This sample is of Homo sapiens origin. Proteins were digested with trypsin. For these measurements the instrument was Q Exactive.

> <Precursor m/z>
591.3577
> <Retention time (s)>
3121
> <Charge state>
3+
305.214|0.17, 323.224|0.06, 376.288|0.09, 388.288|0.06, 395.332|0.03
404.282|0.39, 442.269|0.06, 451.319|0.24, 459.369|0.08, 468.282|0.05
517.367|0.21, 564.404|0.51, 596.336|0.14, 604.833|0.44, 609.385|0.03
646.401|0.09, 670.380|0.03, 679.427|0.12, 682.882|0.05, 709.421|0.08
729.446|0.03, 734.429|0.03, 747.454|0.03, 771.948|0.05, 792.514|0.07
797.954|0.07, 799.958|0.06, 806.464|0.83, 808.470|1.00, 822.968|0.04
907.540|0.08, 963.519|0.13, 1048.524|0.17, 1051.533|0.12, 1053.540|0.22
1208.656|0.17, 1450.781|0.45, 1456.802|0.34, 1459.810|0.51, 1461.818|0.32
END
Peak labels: intact tag at 305.21, y1 at 451.32, b1 at 468.28, y2 at 564.40, b3 at 596.34, b8²⁺ at 604.83, y3 at 679.43, b4 at 709.42, y4 at 792.51, y5 at 907.54, b6-NH3 at 963.52, b8 at 1208.66
Call: [+304.2071]-YGAIRDIDLK[+304.2071] - confident
Modified residues: a TMTpro tag on the N-terminus and a TMTpro tag on K10; Matched intensity: 29%; Bonds covered: 8 of 9